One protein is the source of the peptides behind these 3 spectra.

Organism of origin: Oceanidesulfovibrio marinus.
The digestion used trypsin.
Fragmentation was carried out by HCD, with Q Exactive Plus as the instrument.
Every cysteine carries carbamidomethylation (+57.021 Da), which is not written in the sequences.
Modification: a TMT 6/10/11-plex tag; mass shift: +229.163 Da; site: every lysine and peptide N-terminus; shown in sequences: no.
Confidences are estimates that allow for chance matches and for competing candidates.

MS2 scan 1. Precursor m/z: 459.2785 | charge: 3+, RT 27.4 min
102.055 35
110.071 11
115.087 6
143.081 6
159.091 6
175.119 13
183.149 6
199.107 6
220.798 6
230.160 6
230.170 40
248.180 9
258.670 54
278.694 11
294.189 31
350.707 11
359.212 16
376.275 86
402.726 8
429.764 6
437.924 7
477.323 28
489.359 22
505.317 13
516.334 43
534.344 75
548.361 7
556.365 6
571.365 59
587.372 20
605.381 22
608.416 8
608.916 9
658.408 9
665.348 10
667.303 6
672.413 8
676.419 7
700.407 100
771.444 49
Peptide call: EVLEAAGTK
Confidence in the match: 0.99
Peak identities: 102.055 = E immonium, 115.087 = int AA-CO, 143.081 = int AA, 230.160 = y2-H2O++, 230.170 = tag ion, 258.670 = y3-H2O++, 294.189 = y4-H2O++, 359.212 = b1, 376.275 = y1, 477.323 = y2, 516.334 = y3-H2O, 534.344 = y3, 571.365 = b3, 587.372 = y4-H2O, 605.381 = y4, 658.408 = y5-H2O, 672.413 = a4, 676.419 = y5, 700.407 = b4, 771.444 = b5

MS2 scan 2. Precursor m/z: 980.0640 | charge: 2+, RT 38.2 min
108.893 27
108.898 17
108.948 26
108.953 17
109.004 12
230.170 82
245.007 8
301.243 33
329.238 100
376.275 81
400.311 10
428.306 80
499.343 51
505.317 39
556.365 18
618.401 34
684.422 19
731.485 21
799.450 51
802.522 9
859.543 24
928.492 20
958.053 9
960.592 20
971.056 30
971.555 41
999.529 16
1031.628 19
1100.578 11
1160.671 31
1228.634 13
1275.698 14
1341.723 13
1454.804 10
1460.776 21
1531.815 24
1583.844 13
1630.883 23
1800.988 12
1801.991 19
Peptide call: VVAGQDEATGALLEK
Confidence in the match: 0.99
Peak identities: 230.170 = tag ion, 301.243 = a1, 329.238 = b1, 376.275 = y1, 400.311 = a2, 428.306 = b2, 499.343 = b3, 505.317 = y2, 556.365 = b4, 618.401 = y3, 684.422 = b5, 731.485 = y4, 799.450 = b6, 802.522 = y5, 859.543 = y6, 928.492 = b7, 960.592 = y7, 971.056 = prec-H2O++, 971.555 = prec-NH3++, 999.529 = b8, 1031.628 = y8, 1100.578 = b9, 1160.671 = y9, 1228.634 = b11, 1275.698 = y10, 1341.723 = b12, 1454.804 = b13, 1460.776 = y12, 1531.815 = y13, 1583.844 = b14, 1630.883 = y14

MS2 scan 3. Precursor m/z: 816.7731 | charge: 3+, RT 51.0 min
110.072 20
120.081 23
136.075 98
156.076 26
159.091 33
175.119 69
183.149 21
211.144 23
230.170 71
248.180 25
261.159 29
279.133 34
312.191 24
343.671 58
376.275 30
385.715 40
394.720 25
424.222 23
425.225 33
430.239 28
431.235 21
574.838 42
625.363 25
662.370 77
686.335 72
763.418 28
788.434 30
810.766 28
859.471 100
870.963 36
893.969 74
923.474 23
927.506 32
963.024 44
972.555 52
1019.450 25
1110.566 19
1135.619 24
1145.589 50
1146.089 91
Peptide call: GFLDKETFESAGLAYWR
Confidence in the match: 0.99
Peak identities: 120.081 = F immonium, 136.075 = Y immonium, 159.091 = W immonium, 175.119 = y1, 230.170 = tag ion, 574.838 = b6++, 625.363 = b7++, 662.370 = b4, 763.418 = b9++, 810.766 = prec-H2O+++, 870.963 = b12++, 893.969 = y13++, 923.474 = y8, 927.506 = b13++, 963.024 = b14++

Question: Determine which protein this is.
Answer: Nucleotide sugar dehydrogenase (DQK91_13895, A0A6P1ZHS2).

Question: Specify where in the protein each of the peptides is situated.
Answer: VVAGQDEATGALLEK (176-190), EVLEAAGTK (243-251), GFLDKETFESAGLAYWR (421-437).

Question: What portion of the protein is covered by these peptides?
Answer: 41 of 438 residues; coverage 9%.